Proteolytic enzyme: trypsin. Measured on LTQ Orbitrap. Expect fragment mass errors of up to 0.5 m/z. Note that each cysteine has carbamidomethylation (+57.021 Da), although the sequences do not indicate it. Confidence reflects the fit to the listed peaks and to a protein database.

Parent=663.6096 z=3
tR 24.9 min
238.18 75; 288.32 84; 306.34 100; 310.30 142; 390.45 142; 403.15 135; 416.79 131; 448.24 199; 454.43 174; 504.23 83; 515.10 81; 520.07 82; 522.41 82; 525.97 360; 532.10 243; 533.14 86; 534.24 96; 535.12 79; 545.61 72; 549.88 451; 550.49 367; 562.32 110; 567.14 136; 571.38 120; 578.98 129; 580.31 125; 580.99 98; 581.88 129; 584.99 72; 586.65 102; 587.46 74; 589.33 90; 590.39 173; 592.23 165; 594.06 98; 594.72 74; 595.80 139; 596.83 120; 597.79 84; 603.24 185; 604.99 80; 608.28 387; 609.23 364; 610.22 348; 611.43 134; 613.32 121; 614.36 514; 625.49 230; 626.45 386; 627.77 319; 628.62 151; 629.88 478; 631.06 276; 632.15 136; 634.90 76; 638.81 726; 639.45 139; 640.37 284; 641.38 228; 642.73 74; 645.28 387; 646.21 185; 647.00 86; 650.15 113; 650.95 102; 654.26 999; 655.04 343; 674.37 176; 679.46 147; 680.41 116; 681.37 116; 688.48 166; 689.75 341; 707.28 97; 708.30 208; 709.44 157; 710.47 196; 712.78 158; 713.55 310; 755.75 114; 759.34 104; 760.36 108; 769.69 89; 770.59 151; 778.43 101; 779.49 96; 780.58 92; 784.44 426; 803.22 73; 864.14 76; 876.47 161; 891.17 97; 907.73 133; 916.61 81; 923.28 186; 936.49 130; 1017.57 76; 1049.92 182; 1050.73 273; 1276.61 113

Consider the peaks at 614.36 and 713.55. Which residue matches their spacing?
Observed 99.19, residue mass 99.07, matched to valine (V).

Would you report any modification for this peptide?
Yes, modified as follows: a heavy SILAC label on R18.

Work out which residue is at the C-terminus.
The residue is arginine (R).

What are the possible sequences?
VGEEGHEGCSYAVCSEGR[+6.0201]
Chance of being right: 99%

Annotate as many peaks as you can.
238.18 = y2 +GR[+6.0201] | 454.43 = y4 +SE | 614.36 = y5 +C | 713.55 = y6 +V | 784.44 = y7 +A | 626.45 = y11++ | 525.97 = y14+++ +GHE | 603.24 = b11++ | 1276.61 = b12 +A | 638.81 = b12++ | 688.48 = b13++ +V | 876.47 = b16++ +CSE | 1017.57 = y9-NH3 | 629.88 = b12-H2O++ | 759.34 = y13++ or b14-H2O++

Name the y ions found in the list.
y2, y4, y5, y6, y7, y11 and y14.